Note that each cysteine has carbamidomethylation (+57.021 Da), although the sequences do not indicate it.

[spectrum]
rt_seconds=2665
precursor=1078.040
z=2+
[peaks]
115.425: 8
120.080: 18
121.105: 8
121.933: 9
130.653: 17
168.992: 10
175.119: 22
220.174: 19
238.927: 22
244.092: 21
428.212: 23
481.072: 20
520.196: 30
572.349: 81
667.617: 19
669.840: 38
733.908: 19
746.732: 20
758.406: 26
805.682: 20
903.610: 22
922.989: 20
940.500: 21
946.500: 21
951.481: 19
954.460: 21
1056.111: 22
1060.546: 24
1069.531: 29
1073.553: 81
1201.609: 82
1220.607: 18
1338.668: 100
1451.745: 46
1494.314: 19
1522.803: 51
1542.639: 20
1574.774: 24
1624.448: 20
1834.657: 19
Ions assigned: imm. F (120.080); y1 (175.119); int(EN) (244.092); int(NELA) (428.212); b4 (520.196); y5 (572.349); y12++ (669.840); y7 (758.406); b8 (954.460); p-NH3++ (1069.531); y10 (1073.553); y11 (1201.609); y12 (1338.668); y13 (1451.745); y14 (1522.803)
Sequence: FENELALHQSVEADINGLR - secure
Modified residues: none | Monoisotopic mass: 2154.0705 Da | Bonds covered: 9 of 18 | Residues whose order the peaks leave open: F1-E4, S10-E12, A13-D14, I15-L18

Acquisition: Conditions of this sample: run type: standard. Precursors were fragmented using HCD. Source: synthetic peptides.